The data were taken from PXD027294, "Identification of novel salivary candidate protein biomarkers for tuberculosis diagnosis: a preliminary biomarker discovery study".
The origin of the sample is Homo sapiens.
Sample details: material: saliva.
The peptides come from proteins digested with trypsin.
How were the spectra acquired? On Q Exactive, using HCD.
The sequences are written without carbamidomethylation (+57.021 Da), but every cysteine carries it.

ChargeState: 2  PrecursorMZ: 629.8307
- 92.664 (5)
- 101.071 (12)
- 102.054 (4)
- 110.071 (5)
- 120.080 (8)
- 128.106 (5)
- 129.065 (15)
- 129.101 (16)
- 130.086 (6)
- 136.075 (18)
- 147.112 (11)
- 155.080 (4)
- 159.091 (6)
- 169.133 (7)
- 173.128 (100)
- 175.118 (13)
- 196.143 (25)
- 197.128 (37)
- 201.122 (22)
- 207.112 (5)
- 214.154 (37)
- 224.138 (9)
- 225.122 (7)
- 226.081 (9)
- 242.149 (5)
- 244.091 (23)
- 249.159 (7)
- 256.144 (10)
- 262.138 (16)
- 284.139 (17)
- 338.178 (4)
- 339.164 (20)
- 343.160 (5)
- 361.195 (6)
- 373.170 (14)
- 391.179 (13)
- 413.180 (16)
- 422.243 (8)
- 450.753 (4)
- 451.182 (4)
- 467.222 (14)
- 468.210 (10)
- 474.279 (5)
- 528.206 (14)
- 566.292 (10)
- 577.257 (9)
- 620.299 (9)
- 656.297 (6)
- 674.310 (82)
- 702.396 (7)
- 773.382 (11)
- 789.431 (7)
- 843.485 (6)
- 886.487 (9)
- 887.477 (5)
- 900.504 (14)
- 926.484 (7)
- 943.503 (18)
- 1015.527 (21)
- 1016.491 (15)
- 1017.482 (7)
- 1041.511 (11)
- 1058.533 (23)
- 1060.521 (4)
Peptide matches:
#1 TVDGPSGK(carb)LWR	good
Modifications: carbamylation on K8; Formula: C55H87N17O17; Calculated mass: 1257.6466 Da; Intensity explained: 28%; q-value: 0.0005; From protein: Glyceraldehyde-3-phosphate dehydrogenase (GAPDH, P04406); Protein positions: 187-197; Precursor neutral mass: 1257.647 Da; Order not fixed by the main ion series: T1-V2, G7-K8
Fragment matches: 159.091 -> W immonium | 173.128 -> a2 | 175.118 -> y1 | 201.122 -> b2 | 361.195 -> y2 | 373.170 -> b4 | 474.279 -> y3 | 702.396 -> y5 | 789.431 -> y6 | 886.487 -> y7 | 926.484 -> y8-NH3 | 943.503 -> y8 | 1041.511 -> y9-NH3 | 1058.533 -> y9